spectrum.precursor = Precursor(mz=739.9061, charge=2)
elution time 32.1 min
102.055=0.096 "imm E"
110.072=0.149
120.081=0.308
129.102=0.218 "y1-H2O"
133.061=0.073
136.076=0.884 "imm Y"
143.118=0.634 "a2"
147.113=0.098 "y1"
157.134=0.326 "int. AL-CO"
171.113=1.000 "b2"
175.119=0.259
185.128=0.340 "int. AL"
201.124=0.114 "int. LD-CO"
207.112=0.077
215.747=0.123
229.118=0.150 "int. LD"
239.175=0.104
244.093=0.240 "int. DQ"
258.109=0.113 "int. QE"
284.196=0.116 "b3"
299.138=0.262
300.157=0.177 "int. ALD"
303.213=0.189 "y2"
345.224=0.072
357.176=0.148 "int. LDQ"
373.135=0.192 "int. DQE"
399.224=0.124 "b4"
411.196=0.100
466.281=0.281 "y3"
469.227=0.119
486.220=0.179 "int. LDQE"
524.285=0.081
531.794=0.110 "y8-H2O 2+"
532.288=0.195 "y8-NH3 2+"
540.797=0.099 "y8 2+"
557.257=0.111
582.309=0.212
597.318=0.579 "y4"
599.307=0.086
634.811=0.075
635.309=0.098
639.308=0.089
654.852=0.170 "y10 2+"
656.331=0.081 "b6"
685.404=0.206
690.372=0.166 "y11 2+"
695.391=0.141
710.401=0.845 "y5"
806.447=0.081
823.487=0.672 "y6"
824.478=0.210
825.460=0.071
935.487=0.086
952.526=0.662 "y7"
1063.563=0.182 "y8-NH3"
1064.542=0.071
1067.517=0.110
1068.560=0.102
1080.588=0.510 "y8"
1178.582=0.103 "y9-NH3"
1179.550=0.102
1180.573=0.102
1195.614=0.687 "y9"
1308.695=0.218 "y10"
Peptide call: VALDQEILMYRK
Conf.: near certain
PTMs: none
Molecular formula: C66H111N17O19S
Theoretical neutral mass: 1477.7963 Da
Mass error: +0.9 ppm
Bonds covered: 11 of 11
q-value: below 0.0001
Precursor neutral mass: 1477.798 Da
Order not shown by the fragments: none

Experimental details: The sample derives from Echinococcus multilocularis. Conditions of this sample: material: metacestode vesicle tissue; method: nanoLC C18, Q Exactive, data-dependent label-free. Proteins were digested with trypsin. Precursors were fragmented using HCD.